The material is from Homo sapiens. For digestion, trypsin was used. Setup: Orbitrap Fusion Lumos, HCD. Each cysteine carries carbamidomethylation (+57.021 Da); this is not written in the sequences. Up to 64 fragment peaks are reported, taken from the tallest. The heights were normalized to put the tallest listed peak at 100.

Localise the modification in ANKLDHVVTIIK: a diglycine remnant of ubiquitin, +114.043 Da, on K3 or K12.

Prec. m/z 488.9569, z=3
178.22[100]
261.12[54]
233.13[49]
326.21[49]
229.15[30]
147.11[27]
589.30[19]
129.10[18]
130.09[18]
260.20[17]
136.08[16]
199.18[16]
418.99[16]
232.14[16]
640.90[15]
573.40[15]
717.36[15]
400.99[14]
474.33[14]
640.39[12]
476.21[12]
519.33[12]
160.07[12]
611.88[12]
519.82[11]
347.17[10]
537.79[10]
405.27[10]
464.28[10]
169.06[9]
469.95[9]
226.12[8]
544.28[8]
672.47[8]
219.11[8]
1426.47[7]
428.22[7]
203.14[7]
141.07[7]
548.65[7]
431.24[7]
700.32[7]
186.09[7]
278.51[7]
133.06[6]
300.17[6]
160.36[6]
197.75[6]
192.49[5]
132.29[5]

The modification is assigned to K3: ANK[+114.0429]LDHVVTIIK. Looking at y1 at 147.11, y2 at 260.20 and y5 at 573.40, the match is with K3, not with K12.

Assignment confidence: 99%
Assigned peaks: 129.10 (y1-18), 130.09 (y1-17), 147.11 (y1), 169.06 (b2-17), 186.09 (b2), 229.15 (y4-17^2+), 260.20 (y2), 405.27 (y7^2+), 428.22 (b3), 474.33 (y4), 519.33 (y9^2+), 537.79 (b9-18^2+), 573.40 (y5), 640.39 (y10^2+), 640.90 (y10^2+ isotope), 672.47 (y6)